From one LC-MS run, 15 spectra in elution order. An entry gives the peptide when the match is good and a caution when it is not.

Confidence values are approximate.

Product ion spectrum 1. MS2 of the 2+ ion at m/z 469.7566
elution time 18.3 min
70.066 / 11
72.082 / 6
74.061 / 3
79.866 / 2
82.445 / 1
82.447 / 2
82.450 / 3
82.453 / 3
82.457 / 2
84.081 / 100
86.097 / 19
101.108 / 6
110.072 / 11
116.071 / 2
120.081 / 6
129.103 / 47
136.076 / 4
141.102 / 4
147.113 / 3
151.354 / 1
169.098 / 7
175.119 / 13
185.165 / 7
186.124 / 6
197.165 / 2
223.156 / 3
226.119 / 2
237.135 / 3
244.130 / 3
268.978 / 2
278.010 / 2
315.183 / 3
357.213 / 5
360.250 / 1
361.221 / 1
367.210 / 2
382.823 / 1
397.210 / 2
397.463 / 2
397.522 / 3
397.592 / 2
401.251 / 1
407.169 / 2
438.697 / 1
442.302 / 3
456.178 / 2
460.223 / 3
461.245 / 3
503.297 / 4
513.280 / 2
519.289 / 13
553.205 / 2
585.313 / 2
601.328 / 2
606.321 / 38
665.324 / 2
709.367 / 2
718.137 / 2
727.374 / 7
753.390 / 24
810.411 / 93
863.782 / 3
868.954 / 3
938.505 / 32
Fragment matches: y1 at 175.12, y3 at 361.22, y5 at 519.29, y6 at 606.32, y7 at 753.39, y8 at 810.41, b2 at 186.12, b7 at 665.32, b2-NH3 at 169.10, b3-H2O at 315.18, b5-NH3 at 460.22, a1 at 101.11, p-NH3^2+ at 461.25, p at 938.51, imm(V) at 72.08, imm(T) at 74.06, imm(K-NH3) at 84.08, imm(F) at 120.08
Sequences that fit:
- KGFSGTSVR (99%)
Formula: C40H67N13O13
Mass error: +0.6 ppm
Order not shown by the fragments: G5-T6

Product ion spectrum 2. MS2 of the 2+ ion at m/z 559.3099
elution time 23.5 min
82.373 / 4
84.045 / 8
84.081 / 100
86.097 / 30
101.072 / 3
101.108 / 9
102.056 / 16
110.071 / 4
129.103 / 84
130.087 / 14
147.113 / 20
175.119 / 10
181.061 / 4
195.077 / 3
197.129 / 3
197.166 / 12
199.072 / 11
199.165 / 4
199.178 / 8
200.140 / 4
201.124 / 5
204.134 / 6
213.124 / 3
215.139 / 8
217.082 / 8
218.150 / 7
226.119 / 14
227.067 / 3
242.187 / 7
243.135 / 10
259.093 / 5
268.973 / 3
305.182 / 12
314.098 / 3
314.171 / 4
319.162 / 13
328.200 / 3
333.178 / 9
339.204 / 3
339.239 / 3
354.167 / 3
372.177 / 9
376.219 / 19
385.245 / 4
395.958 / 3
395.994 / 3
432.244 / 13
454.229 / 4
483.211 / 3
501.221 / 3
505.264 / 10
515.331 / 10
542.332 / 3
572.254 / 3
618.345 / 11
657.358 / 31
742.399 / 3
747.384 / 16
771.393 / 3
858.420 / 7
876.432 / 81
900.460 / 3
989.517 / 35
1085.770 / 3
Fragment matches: y1 at 147.11, y2 at 218.15, y3 at 305.18, y4 at 376.22, y5 at 505.26, y6 at 618.35, y7 at 747.38, y8 at 876.43, y9 at 989.52, b2 at 242.19, b6 at 742.40, b8 at 900.46, y1-H2O at 129.10, y1-NH3 at 130.09, y2-H2O at 200.14, y2-NH3 at 201.12, y8-H2O at 858.42, a1 at 101.11, int(LEA) at 314.17, int(IEE-H2O) at 354.17, int(IEE) at 372.18, int(EELE) at 501.22, imm(E-H2O) at 84.05, imm(K-NH3) at 84.08, imm(L/I) at 86.10, imm(E) at 102.06
Sequences that fit:
- KIEELEASAK (99%)
Formula: C48H84N12O18
Mass error: +2.3 ppm
Order not shown by the fragments: none

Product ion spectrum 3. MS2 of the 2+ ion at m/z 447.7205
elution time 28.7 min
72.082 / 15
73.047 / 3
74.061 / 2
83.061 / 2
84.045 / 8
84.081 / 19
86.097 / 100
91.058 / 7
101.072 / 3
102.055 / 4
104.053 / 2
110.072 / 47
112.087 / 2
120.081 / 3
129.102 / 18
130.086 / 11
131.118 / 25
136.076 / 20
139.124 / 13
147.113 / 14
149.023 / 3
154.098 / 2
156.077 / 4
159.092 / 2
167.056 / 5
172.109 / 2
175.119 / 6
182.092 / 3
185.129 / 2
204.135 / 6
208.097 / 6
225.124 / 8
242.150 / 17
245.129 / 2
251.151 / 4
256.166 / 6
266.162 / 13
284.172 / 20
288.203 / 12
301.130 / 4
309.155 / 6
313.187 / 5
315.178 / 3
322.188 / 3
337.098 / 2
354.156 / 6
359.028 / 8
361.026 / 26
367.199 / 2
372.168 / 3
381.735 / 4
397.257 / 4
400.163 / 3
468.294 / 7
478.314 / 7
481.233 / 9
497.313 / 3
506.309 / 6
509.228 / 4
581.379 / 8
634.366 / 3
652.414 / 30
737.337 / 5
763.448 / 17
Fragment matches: y1 at 175.12, y2 at 288.20, b2-H2O at 182.09, a1 at 101.07, a2 at 172.11, imm(E-H2O) at 84.05, imm(L/I) at 86.10, imm(E) at 102.06, imm(R-NH3) at 112.09, imm(Y) at 136.08
Sequences that fit:
- QAEYDLR (75%)
- something unlisted (25%)
Probably mixed in: LQALALHK/2 at m/z 447.28, with y1 at 147.11, b2 at 242.15, y2 at 284.17, b3 at 313.19, y3 at 397.26, y4 at 468.29, y5 at 581.38, y6 at 652.41

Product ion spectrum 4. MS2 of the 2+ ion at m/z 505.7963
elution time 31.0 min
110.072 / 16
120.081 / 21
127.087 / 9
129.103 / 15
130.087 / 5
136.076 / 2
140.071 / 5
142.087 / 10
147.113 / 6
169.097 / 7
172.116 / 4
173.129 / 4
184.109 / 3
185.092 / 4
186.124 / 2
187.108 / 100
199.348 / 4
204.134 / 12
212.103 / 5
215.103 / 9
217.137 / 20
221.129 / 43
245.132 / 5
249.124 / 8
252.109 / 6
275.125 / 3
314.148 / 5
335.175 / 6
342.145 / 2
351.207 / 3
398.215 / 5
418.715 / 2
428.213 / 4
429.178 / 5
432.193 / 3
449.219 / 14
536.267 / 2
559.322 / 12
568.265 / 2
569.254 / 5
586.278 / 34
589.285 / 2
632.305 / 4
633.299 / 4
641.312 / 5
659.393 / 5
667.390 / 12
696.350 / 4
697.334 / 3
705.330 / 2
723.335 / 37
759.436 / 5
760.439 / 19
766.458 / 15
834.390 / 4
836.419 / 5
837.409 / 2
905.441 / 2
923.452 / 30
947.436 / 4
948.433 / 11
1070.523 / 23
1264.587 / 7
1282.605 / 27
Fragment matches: y1 at 147.11, y3 at 398.22, y6 at 667.39, y7 at 766.46, b2 at 245.13, y1-H2O at 129.10, y1-NH3 at 130.09, a2 at 217.14, imm(H) at 110.07
Sequences that fit:
- MIVGLVHNK (90%)
Formula: C45H79N13O11S
Mass error: +3.7 ppm
Order not shown by the fragments: M1-I2, G4-V6, H7-N8
Probably mixed in: DVQTFSLHHNMGK/3 at m/z 505.25, with y2 at 204.13, b2 at 215.10, y3 at 335.18, y4 at 449.22, y5 at 586.28, y6 at 723.34, y7 at 836.42, y8 at 923.45, y9 at 1070.52

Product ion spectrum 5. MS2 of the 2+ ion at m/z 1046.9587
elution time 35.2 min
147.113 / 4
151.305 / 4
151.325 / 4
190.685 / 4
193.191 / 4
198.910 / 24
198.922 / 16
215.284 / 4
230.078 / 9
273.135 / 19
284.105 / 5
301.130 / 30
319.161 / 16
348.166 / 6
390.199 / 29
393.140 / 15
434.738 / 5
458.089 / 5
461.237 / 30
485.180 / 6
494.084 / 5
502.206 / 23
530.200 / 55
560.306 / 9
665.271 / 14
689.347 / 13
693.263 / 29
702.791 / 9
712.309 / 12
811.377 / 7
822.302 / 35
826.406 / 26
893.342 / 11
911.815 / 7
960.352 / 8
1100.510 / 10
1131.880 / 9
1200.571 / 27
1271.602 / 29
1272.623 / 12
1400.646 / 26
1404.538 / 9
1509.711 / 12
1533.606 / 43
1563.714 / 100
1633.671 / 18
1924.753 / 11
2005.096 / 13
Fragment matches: y1 at 147.11, y3 at 319.16, y4 at 390.20, y5 at 461.24, y6 at 560.31, y7 at 689.35, y8 at 826.41, y11 at 1200.57, y12 at 1271.60, y13 at 1400.65, y14 at 1563.71, b2 at 230.08, b3 at 393.14, b4 at 530.20, b5 at 693.26, b6 at 822.30, b7 at 893.34, b11^2+ at 702.79, b12 at 1533.61, a4 at 502.21, a5 at 665.27, int(YH-CO) at 273.14, int(YH) at 301.13
Sequences that fit:
- NDYHYEATC(cam)IHEVAAGDK (99%)
Formula: C89H129N25O32S
Mass error: +3.5 ppm
Order not shown by the fragments: N1-D2, T8-I10, G16-D17

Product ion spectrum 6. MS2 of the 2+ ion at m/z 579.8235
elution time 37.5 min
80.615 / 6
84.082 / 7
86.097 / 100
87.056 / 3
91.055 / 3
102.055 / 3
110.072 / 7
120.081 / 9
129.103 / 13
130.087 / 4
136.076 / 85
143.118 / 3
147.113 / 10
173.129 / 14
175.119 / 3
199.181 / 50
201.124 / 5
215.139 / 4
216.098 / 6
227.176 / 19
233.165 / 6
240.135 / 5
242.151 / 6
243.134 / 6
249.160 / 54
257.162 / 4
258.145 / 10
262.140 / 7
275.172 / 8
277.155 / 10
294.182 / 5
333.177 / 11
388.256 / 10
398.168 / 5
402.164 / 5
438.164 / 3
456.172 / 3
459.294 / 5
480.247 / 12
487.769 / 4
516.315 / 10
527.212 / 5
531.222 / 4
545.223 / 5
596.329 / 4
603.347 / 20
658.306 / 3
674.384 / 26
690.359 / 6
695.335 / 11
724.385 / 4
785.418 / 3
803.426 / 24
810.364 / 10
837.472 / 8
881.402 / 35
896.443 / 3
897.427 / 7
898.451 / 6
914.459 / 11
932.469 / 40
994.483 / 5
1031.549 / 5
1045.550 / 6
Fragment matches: y1 at 147.11, y2 at 275.17, y3 at 388.26, y4 at 459.29, y5 at 516.32, y6 at 603.35, y7 at 674.38, y8 at 803.43, y9 at 932.47, y10 at 1045.55, b2 at 227.18, y1-H2O at 129.10, y1-NH3 at 130.09, y2-H2O at 257.16, y2-NH3 at 258.15, y8-H2O at 785.42, y9-H2O at 914.46, a2 at 199.18, int(LE-CO) at 215.14, int(ASG) at 216.10, int(LQ) at 242.15, int(LE) at 243.13, imm(K-NH3) at 84.08, imm(L/I) at 86.10, imm(E) at 102.06
Sequences that fit:
- LLEEASGALQK (99%)
Formula: C50H87N13O18
Mass error: +2.8 ppm
Order not shown by the fragments: none
Probably mixed in: YLADNTFADK/2 at m/z 579.28, with y2 at 262.14, b2 at 277.16, y3 at 333.18, y4 at 480.25, y6 at 695.34, y7 at 810.36, y8 at 881.40, y9 at 994.48

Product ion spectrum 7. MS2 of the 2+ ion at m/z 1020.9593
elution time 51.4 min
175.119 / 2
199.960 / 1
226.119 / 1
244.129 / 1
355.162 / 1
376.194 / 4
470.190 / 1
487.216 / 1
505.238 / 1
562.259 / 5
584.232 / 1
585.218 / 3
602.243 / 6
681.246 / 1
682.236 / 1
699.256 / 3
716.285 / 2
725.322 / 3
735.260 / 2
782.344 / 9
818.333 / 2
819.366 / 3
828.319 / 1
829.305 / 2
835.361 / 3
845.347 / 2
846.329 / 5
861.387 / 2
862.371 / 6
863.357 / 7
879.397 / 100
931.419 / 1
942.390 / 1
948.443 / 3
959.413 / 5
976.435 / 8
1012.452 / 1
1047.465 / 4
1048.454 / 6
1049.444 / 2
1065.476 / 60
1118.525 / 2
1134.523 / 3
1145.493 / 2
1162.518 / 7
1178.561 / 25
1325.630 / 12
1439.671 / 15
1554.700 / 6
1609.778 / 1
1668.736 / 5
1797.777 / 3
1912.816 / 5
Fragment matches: y1 at 175.12, y3 at 376.19, y4 at 505.24, y5 at 562.26, y6 at 725.32, y7 at 782.34, y8 at 879.40, y9 at 1065.48, y10 at 1178.56, y11 at 1325.63, y12 at 1439.67, y13 at 1554.70, y14 at 1668.74, y15 at 1797.78, y16 at 1912.82, b2 at 244.13, b4 at 487.22, b5 at 602.24, b6 at 716.29, b7 at 863.36, b8 at 976.44, b9 at 1162.52, y8-H2O at 861.39, y8-NH3 at 862.37, y9-H2O at 1047.47, y9-NH3 at 1048.45, b2-H2O at 226.12, b3-H2O at 355.16, b4-NH3 at 470.19, b5-H2O at 584.23, b5-NH3 at 585.22, b6-NH3 at 699.26, b7-H2O at 845.35, b7-NH3 at 846.33, b8-NH3 at 959.41, b9-NH3 at 1145.49, a7 at 835.36, a8 at 948.44, a9 at 1134.52, p-NH3^2+ at 1012.45
Sequences that fit:
- KDENDNFIWPGYGENSR (99%)
Formula: C89H125N25O31
Mass error: +3.3 ppm
Order not shown by the fragments: N15-S16

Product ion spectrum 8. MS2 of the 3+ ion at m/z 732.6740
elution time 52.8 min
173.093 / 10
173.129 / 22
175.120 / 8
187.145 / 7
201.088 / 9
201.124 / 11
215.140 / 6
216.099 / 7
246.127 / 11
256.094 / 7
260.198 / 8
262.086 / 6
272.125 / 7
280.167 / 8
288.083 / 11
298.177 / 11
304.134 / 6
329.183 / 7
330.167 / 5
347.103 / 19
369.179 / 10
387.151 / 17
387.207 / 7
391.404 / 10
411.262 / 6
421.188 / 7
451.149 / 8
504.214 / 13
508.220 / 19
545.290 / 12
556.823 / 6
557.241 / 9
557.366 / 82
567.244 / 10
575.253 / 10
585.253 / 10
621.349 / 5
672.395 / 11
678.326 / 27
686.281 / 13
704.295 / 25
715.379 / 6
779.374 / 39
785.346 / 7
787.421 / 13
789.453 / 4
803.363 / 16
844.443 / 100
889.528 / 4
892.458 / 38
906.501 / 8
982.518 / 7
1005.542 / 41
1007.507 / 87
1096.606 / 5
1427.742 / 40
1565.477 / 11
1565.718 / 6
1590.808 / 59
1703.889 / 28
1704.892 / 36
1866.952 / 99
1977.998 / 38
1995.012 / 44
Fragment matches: y2 at 260.20, y5 at 557.37, y6 at 672.40, y7 at 787.42, y8 at 844.44, y9 at 1007.51, b2 at 173.09, b3 at 304.13, b5 at 504.21, b6 at 575.25, b7 at 704.30, b8 at 803.36, b6-H2O at 557.24, b7-H2O at 686.28, b8-H2O at 785.35, int(AEA) at 272.13, int(PTV-H2O) at 280.17, int(GDD) at 288.08, int(PTV) at 298.18, int(VGDD) at 387.15, int(PTVI) at 411.26, int(YGDD) at 451.15
Sequences that fit:
- TAMAEAEVGDDVYGDDPTVIK (99%)
Formula: C93H146N22O37S
Mass error: +2.8 ppm
Order not shown by the fragments: T1-A2, A4-E5, G9-V12, P17-V19, I20-K21
Probably mixed in: GEC(cam)ILLTGISGC(cam)GK/2 at m/z 732.86, with b3 at 347.10, y4 at 421.19, y5 at 508.22, y7 at 678.33, y8 at 779.37, y9 at 892.46, y10 at 1005.54

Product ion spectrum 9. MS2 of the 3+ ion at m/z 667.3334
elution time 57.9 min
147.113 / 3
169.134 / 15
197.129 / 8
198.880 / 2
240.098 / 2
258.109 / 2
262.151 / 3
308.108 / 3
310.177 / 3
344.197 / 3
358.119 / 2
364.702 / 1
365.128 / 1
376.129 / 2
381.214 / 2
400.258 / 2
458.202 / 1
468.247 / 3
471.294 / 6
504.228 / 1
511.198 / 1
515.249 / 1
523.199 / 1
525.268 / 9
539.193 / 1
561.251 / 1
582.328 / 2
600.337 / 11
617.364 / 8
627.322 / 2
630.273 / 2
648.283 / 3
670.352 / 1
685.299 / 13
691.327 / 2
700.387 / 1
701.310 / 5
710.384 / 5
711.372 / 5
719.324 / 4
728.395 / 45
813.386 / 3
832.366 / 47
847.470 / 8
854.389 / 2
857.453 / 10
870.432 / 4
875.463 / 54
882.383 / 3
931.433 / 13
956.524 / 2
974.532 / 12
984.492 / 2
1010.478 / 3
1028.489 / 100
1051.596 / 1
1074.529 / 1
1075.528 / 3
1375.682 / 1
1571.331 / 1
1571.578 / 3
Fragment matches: y2 at 262.15, y5 at 627.32, y7 at 813.39, b4 at 458.20, b6 at 670.35, b8 at 870.43, b10 at 1074.53
Sequences that fit:
- ERGDVLAEFGLADLHDSR (90%)
Formula: C85H134N26O30
Mass error: +1.2 ppm
Order not shown by the fragments: E1-D4, V5-L6, A7-E8, F9-G10, A12-D13, L14-D16, S17-R18

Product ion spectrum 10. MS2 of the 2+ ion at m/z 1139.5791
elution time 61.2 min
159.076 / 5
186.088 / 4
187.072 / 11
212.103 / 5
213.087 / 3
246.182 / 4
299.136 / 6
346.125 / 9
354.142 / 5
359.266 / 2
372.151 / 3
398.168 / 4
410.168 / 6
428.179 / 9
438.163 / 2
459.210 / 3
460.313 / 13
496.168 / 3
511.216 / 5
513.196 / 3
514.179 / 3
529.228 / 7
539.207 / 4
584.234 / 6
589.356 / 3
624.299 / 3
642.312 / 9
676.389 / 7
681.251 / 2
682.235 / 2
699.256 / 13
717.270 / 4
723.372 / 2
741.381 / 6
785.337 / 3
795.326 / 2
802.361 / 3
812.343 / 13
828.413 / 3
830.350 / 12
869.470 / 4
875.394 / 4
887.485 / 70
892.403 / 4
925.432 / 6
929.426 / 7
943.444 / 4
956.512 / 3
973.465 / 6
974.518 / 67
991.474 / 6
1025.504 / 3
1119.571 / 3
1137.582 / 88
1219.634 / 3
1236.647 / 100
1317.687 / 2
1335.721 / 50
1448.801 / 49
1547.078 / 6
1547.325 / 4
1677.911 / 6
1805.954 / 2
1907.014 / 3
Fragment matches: y2 at 246.18, y3 at 359.27, y4 at 460.31, y5 at 589.36, y6 at 676.39, y8 at 887.49, y9 at 974.52, y10 at 1137.58, y11 at 1236.65, y12 at 1335.72, y13 at 1448.80, y16 at 1805.95, y17 at 1907.01, b2 at 187.07, b4 at 372.15, b7 at 717.27, b8 at 830.35, b9 at 943.44, y8-H2O at 869.47, y9-H2O at 956.51, y10-H2O at 1119.57, y11-NH3 at 1219.63, b4-H2O at 354.14, b6-H2O at 584.23, b7-H2O at 699.26, b8-H2O at 812.34, b9-H2O at 925.43, a2 at 159.08, a8 at 802.36, int(GQ) at 186.09, int(PN) at 212.10, int(SPN) at 299.14, int(TED) at 346.13, int(PNSE) at 428.18, int(TEDI) at 459.21, int(PNSET) at 529.23, int(PNSETL) at 642.31
Sequences that fit:
- GEGQTEDILVVYSPNSETLVK (99%)
Formula: C99H160N24O37
Mass error: +2.6 ppm
Order not shown by the fragments: G1-E2, G3-Q4, E6-D7, P14-N15, V20-K21

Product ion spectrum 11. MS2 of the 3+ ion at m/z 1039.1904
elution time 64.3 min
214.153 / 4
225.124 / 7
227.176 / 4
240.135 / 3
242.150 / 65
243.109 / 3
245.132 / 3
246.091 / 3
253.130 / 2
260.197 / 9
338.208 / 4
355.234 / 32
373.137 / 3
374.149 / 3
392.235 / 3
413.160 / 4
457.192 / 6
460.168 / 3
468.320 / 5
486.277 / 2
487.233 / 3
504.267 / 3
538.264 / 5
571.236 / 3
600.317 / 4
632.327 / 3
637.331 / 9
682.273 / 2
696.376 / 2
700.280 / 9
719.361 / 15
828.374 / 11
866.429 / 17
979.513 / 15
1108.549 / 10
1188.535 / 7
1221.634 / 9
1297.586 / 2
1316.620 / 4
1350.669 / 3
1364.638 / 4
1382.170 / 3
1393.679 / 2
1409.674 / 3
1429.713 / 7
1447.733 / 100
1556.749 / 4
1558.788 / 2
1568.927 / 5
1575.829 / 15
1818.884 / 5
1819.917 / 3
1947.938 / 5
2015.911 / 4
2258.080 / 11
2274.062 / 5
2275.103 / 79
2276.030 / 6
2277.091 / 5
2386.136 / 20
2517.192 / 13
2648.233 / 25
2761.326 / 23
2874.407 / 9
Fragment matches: y2 at 260.20, y4 at 504.27, y5 at 632.33, y6 at 719.36, y7 at 866.43, y8 at 979.51, y9 at 1108.55, y10 at 1221.63, y11 at 1350.67, y12 at 1447.73, y13 at 1575.83, y16 at 1947.94, y19 at 2275.10, y21 at 2517.19, y22 at 2648.23, y23 at 2761.33, y24 at 2874.41, b2 at 242.15, b3 at 355.23, b4 at 468.32, y4-NH3 at 487.23, y12-H2O at 1429.71, y13-NH3 at 1558.79, y19-NH3 at 2258.08, y20-NH3 at 2386.14, b2-NH3 at 225.12, b3-NH3 at 338.21, b6-NH3 at 696.38, b12-H2O at 1393.68, a2 at 214.15, int(IL) at 227.18, int(NQ) at 243.11, int(LM) at 245.13, int(MN) at 246.09, int(EEN) at 373.14, int(MNQ) at 374.15, int(PTEE) at 457.19, int(SQED) at 460.17, int(QILM) at 486.28, int(PTEEN) at 571.24, int(PTEENE) at 700.28
Sequences that fit:
- IQILMNQPTEENEKPELELFSQEDLK (99%)
Formula: C136H219N33O48S
Mass error: +2.0 ppm
Order not shown by the fragments: I1-Q2, N6-Q7, P8-E10, E11-E13, E23-D24, L25-K26

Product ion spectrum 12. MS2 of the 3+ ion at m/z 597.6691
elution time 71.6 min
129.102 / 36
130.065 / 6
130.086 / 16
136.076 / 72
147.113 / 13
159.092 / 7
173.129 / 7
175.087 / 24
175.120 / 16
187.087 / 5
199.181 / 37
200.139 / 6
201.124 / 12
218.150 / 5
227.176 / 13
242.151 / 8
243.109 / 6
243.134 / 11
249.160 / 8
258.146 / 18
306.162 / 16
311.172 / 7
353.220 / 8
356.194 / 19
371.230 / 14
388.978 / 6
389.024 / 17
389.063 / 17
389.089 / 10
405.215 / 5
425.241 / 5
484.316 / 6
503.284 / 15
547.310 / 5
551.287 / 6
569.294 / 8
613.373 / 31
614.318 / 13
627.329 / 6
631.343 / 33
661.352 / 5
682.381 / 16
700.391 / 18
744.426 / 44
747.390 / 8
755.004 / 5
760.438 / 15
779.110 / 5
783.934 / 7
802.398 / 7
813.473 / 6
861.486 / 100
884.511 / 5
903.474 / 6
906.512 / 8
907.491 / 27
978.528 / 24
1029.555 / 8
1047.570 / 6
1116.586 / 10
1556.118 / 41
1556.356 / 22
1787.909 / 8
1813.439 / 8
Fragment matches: y1 at 147.11, y4 at 503.28, y5 at 631.34, y6 at 744.43, y7 at 907.49, y8 at 978.53, b2 at 258.15, b3 at 371.23, b6 at 700.39, b7 at 813.47, b8 at 884.51, b9 at 1047.57, y1-H2O at 129.10, y1-NH3 at 130.09, y5-NH3 at 614.32, b3-H2O at 353.22, b5-H2O at 569.29, b6-H2O at 682.38, b9-H2O at 1029.56, int(LQN) at 356.19, int(YLQ) at 405.22, imm(Y) at 136.08
Sequences that fit:
- EKIESILAYLQNIEK (99%)
Formula: C81H135N19O26
Mass error: +1.6 ppm
Order not shown by the fragments: E1-K2, E4-I6, N12-E14

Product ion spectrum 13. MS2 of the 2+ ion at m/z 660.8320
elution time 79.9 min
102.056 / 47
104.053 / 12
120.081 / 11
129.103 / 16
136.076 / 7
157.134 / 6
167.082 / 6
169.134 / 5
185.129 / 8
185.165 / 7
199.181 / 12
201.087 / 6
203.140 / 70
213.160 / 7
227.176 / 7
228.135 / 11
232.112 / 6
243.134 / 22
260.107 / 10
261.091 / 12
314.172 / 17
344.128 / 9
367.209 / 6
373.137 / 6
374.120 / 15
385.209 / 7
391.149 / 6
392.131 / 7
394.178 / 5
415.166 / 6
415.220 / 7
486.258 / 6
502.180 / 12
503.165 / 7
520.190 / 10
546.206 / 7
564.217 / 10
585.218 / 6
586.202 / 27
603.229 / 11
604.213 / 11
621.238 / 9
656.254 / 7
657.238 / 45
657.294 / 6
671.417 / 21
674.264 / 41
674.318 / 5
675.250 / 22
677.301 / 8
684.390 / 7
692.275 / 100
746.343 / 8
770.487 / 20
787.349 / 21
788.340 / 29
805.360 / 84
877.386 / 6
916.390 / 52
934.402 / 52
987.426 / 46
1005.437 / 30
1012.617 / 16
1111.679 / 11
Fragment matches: y2 at 203.14, b2 at 260.11, b3 at 391.15, b4 at 520.19, b5 at 621.24, b6 at 692.28, b7 at 805.36, b8 at 934.40, b9 at 1005.44, y2-H2O at 185.13, b3-H2O at 373.14, b3-NH3 at 374.12, b4-H2O at 502.18, b4-NH3 at 503.17, b5-H2O at 603.23, b5-NH3 at 604.21, b6-H2O at 674.26, b6-NH3 at 675.25, b7-H2O at 787.35, b7-NH3 at 788.34, b8-H2O at 916.39, b9-H2O at 987.43, a2 at 232.11, int(II-CO) at 199.18, int(EA) at 201.09, int(II) at 227.18, int(LE) at 243.13, int(ME) at 261.09, int(ALE) at 314.17, int(ALEA) at 385.21, int(MME) at 392.13, int(ETAL) at 415.22, imm(E) at 102.06, imm(M) at 104.05
Sequences that fit:
- QMMETALEAIIA (99%)
Formula: C56H97N13O19S2
Mass error: +2.2 ppm
Order not shown by the fragments: Q1-M2, I11-A12

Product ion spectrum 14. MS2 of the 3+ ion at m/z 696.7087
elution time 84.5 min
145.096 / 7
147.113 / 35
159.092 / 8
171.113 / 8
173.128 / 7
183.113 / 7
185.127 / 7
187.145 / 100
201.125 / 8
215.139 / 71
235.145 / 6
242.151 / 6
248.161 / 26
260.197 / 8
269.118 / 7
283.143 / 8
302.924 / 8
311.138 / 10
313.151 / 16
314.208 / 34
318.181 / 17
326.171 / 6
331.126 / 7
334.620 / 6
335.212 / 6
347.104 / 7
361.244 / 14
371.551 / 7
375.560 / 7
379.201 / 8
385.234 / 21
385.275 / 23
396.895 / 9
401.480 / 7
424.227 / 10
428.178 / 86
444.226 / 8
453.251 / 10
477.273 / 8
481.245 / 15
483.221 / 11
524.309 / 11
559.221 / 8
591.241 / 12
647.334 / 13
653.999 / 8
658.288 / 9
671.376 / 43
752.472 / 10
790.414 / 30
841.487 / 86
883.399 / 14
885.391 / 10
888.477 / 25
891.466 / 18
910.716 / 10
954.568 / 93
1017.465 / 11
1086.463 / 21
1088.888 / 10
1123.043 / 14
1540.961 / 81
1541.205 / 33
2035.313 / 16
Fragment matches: y1 at 147.11, y2 at 248.16, y3 at 361.24, y4 at 524.31, y5 at 671.38, y7 at 841.49, y8 at 954.57, b2 at 215.14, b3 at 314.21, b4 at 477.27, b9-H2O at 1017.47, a2 at 187.15, int(LG) at 171.11, int(FY-CO) at 283.14, int(FY) at 311.14, int(PSQ) at 313.15, int(GLF) at 318.18, int(SQD) at 331.13, int(LFY) at 424.23, int(PSQD) at 428.18, int(GLFY) at 481.25, int(PSQDM) at 559.22, int(PSQDMV) at 658.29
Sequences that fit:
- TIVYPSQDMVLGLFYLTK (99%)
Formula: C99H154N20O27S
Mass error: +1.4 ppm
Order not shown by the fragments: T1-I2, P5-V10, G12-L13

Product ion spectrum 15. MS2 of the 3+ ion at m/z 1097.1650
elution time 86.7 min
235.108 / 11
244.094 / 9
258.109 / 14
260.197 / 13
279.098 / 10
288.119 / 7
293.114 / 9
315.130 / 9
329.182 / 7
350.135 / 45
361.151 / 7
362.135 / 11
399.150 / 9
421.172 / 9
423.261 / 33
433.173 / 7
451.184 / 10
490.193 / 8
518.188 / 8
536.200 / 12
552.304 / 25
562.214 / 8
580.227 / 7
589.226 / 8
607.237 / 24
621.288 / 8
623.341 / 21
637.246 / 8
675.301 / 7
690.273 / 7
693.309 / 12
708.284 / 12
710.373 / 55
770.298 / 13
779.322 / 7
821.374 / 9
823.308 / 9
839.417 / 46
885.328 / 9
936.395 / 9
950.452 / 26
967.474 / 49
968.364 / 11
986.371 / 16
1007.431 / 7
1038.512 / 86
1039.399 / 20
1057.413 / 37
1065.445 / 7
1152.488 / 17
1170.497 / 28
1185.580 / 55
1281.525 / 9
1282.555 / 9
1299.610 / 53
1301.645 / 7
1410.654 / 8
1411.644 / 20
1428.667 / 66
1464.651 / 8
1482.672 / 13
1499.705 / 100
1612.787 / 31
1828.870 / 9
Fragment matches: y2 at 260.20, y3 at 423.26, y4 at 552.30, y5 at 623.34, y6 at 710.37, y7 at 839.42, y8 at 967.47, y9 at 1038.51, y10 at 1185.58, y12 at 1428.67, y13 at 1499.71, y14 at 1612.79, b2 at 235.11, b3 at 350.14, b4 at 421.17, b6 at 607.24, b7 at 770.30, b8 at 885.33, b9 at 986.37, b10 at 1057.41, b11 at 1170.50, y8-NH3 at 950.45, y12-H2O at 1410.65, y12-NH3 at 1411.64, y13-NH3 at 1482.67, b6-H2O at 589.23, b9-H2O at 968.36, b10-H2O at 1039.40, b11-H2O at 1152.49, b12-H2O at 1281.53, int(EN) at 244.09, int(QE) at 258.11, int(YD) at 279.10, int(DTA) at 288.12, int(EY) at 293.11, int(AEN) at 315.13, int(SQL) at 329.18, int(YDTA) at 451.18
Sequences that fit:
- AYDAGEYDTAIEYSQLAENFAQESAEYIK (99%)
Formula: C146H209N33O54
Mass error: +3.3 ppm
Order not shown by the fragments: A1-Y2, G5-E6, E12-Q15, E18-N19, I28-K29

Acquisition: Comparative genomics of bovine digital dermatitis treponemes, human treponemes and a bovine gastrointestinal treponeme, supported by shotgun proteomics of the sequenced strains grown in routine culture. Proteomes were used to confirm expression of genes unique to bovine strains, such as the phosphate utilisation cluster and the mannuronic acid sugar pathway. Sample conditions: organism: Treponema phagedenis; material: cell pellet. Peptides were produced with trypsin as the protease. The mass spectrometer was Q Exactive.